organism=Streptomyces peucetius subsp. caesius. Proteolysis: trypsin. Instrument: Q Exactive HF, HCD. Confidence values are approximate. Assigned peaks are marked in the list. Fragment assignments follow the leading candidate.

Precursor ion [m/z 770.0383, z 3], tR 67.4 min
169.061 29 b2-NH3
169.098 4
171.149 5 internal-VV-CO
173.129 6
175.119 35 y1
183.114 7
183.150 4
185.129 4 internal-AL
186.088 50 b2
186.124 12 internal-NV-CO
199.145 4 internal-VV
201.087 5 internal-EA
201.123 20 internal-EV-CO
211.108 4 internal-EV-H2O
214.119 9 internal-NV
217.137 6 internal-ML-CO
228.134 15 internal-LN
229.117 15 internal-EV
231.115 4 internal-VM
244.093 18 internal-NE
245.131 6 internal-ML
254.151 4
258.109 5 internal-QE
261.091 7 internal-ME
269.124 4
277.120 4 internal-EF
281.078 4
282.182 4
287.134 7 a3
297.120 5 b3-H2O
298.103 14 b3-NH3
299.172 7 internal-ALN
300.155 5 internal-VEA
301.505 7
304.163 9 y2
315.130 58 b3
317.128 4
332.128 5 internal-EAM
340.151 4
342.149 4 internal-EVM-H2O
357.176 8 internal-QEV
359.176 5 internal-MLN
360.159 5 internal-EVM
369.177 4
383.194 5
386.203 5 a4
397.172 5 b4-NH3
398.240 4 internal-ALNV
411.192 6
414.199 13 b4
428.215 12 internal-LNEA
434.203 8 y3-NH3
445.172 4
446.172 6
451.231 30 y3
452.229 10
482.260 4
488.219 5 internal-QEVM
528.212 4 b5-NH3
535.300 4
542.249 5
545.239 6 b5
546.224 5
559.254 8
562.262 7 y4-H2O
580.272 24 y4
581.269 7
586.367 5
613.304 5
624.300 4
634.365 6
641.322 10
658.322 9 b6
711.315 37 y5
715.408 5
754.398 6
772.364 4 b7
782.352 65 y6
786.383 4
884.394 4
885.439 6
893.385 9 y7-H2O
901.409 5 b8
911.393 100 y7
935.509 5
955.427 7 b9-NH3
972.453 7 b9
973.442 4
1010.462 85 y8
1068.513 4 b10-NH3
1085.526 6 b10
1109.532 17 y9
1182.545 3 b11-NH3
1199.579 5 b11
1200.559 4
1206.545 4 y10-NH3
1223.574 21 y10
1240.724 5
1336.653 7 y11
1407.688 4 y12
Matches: {"GQEVMLNEALNVVEAMEFER": "99%"}
Mods: none; Molecular formula: C98H158N26O34S2; Theoretical neutral mass: 2307.0875 Da; Error: +2.4 ppm; Share of listed intensity explained: 83%; Backbone bonds with an ion: 18 of 19; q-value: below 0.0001; Protein's organism: Streptomyces peucetius; Order not fixed by the main ion series: G1-Q2